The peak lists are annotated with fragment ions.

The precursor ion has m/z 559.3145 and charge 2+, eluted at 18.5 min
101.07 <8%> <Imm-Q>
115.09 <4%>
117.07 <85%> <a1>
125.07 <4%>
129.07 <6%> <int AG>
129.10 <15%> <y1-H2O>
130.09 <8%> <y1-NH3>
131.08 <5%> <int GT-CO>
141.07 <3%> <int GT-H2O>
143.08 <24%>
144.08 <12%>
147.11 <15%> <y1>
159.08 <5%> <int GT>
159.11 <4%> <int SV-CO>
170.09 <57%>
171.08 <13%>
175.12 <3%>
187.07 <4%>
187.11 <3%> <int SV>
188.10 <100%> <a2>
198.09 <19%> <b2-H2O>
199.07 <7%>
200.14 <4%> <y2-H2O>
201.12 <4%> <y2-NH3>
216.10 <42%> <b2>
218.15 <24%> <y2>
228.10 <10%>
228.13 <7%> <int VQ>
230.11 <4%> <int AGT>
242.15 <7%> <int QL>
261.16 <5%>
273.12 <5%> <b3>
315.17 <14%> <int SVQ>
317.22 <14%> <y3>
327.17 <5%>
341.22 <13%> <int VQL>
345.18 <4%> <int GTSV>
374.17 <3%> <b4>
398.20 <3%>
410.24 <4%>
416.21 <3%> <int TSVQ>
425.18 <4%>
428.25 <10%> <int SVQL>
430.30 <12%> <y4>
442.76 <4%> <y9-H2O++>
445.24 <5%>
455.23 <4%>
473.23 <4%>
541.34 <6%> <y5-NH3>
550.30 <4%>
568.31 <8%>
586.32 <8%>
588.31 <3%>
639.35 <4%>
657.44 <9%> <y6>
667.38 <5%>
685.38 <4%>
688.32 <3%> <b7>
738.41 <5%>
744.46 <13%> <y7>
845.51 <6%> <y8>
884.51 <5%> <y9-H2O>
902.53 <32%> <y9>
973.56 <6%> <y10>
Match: [+57.0215]-SAGTSVQLVAK
Assignment confidence: 75%
Neutral mass: 1116.614 Da

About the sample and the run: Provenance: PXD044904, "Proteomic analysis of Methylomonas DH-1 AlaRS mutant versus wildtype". The biological material was derived from Methylomonas sp. Experimental condition: strain: DH-1; material: cells; medium: nitrate mineral salts medium with 20% methane. For digestion, trypsin was used. Acquired on Q Exactive Plus with HCD.